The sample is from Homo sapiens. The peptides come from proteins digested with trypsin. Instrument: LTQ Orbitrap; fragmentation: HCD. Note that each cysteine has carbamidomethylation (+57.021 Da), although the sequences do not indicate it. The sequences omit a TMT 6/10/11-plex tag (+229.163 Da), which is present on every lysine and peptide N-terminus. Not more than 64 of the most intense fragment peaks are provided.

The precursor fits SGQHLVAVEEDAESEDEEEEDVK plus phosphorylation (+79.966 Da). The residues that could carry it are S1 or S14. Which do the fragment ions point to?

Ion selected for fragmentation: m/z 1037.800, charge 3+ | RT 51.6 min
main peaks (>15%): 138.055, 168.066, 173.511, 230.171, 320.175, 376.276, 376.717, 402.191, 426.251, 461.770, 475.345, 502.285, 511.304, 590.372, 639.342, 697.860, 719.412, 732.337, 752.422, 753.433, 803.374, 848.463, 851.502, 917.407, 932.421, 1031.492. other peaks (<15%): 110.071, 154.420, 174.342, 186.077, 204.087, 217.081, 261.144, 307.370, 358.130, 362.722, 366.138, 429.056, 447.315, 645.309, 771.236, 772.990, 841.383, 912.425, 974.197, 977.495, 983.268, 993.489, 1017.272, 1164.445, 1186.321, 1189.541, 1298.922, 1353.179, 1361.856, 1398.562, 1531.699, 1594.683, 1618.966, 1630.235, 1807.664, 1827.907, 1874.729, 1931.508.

The assignment to S14 agrees with b4 2+ at 320.175, b5 2+ at 376.717 and b7 2+ at 461.770, while the assignment to S1 does not. The modified residue is S14: SGQHLVAVEEDAES(ph)EDEEEEDVK.

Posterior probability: 0.99
Labelled peaks:
- 461.770: b7 2+
- 376.717: b5 2+
- 320.175: b4 2+
- 376.276: y1
- 426.251: b6 2+
- 475.345: y2
- 511.304: b8 2+
- 851.502: b6
- 639.342: b4
- 590.372: y3
- 230.171: whole tag
- 848.463: y5
- 697.860: b11 2+
- 502.285: b3
- 719.412: y4
- 752.422: b5
- 977.495: y6
- 110.071: imm. H